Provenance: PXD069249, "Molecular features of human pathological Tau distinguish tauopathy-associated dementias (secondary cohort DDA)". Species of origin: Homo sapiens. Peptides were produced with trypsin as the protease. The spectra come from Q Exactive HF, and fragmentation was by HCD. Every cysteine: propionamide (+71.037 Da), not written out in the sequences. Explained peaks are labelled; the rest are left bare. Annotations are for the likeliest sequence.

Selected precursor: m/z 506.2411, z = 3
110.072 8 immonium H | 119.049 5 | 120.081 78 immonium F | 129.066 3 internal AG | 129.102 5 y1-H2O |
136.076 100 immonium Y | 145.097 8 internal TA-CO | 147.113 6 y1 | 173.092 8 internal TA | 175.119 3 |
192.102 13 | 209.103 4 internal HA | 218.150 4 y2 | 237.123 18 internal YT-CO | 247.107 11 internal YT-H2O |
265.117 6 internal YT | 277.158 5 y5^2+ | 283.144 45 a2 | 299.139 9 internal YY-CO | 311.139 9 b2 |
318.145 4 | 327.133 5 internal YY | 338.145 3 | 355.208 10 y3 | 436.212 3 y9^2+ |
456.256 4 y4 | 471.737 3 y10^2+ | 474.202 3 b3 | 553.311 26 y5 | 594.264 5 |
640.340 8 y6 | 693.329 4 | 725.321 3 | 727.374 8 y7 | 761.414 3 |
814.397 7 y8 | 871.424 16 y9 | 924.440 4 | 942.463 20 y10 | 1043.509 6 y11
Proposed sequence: FYYTAGSSSPTHAK, probability 0.99
Elemental formula: C69H97N17O22
Theoretical neutral mass: 1515.6994 Da
Matched intensity: 90%
Bond coverage: 12 of 13
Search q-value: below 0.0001
Stretches of unproven order: F1-Y2